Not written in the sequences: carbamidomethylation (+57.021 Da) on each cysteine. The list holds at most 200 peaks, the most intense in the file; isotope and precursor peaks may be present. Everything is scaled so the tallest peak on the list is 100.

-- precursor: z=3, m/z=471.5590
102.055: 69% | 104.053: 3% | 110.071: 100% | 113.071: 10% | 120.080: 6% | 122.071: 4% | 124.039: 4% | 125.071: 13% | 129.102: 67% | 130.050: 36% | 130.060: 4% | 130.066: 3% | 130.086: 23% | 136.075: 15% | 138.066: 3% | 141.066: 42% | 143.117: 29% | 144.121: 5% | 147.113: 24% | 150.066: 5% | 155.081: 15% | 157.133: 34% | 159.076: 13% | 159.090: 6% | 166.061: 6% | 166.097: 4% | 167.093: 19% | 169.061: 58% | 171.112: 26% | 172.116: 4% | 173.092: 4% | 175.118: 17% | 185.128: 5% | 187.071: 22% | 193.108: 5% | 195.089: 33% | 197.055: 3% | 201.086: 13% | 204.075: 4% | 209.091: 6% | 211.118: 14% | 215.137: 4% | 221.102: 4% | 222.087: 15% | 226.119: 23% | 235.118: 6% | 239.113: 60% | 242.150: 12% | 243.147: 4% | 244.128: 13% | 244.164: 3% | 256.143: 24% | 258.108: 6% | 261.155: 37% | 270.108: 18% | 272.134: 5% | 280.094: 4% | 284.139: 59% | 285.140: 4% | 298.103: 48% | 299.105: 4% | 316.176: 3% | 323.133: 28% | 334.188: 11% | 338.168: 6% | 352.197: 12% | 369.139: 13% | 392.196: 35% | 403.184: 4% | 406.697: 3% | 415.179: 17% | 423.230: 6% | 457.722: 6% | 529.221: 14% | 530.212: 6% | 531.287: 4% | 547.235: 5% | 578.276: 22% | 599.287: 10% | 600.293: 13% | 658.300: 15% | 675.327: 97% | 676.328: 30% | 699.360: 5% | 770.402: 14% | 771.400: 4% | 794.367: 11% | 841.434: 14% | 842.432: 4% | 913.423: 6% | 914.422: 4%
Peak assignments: y1 147.11; y2 261.16; y3 392.20; y4 578.28; y5 675.33; y5²⁺ 338.17; y6²⁺ 406.70; b2 187.07; y1-H2O 129.10; y1-NH3 130.09; y2-H2O 243.15; y2-NH3 244.13; y5-NH3 658.30; b2-H2O 169.06; b3-H2O 298.10; b4-H2O 369.14; a1 102.06; a2 159.08; int AI-CO 157.13; int EA-CO 173.09; int AI 185.13; int EA 201.09; int TH-CO 211.12; int IT 215.14; int TH-H2O 221.10; int HP 235.12; int TH 239.11; int PW-CO 256.14; int GEA 258.11; int PW 284.14; int ITH-H2O 334.19; int ITH 352.20; int PWM 415.18; int PWMN 529.22; Imm-M 104.05; Imm-H 110.07; Imm-W 159.09; int PW isotope 285.14; b3-H2O isotope 299.11; y5 isotope 676.33
Top hit: EGEAITHPWMNK (very high)
Mods: none | Molecular formula: C62H93N17O19S | Monoisotopic mass: 1411.6554 Da | Mass error: -0.2 ppm | Matched intensity: 65% | Protein: Protein translocase subunit SecA (secA, N0B8Y0) | Measured neutral mass: 1411.655 Da | Residues the ladder does not order: E1-G2, E3-T6

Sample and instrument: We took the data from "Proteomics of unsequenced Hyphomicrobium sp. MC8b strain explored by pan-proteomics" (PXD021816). The origin of the sample is Hyphomicrobium sp. MC8b. Recorded for this sample: strain: MC8b; material: cells; medium: mineral minimal medium; time: exponential phase; genome: PRJEB40967. Proteins were digested with trypsin. The instrument was Q Exactive HF.